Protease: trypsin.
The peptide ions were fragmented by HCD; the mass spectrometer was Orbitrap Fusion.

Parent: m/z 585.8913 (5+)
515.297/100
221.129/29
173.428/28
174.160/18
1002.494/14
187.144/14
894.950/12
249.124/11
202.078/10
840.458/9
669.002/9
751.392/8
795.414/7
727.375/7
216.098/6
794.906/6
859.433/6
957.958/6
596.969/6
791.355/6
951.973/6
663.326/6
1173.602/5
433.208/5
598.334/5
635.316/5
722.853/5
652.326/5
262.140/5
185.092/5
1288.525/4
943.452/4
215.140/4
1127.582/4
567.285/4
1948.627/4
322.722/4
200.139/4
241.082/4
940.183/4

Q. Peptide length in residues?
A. The peptide is 25 residues long.

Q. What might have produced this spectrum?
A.
- TFTTQETITNAESAKEWFIEHAKDK | confident, 99%

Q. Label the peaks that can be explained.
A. 221.129 [a2]; 249.124 [b2]; 262.140 [y2]; 433.208 [b4-H2O]; 596.969 [y15+++]; 598.334 [y5]; 727.375 [y6]; 751.392 [y12++]; 791.355 [b7-H2O]; 794.906 [y13++]; 795.414 [y13++ 13C]; 840.458 [y7]; 859.433 [y14++]; 894.950 [y15++]; 943.452 [y16-NH3++]; 951.973 [y16++]; 1002.494 [y17++]; 1173.602 [y9]

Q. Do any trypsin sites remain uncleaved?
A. Yes, 2: after K15 and K23.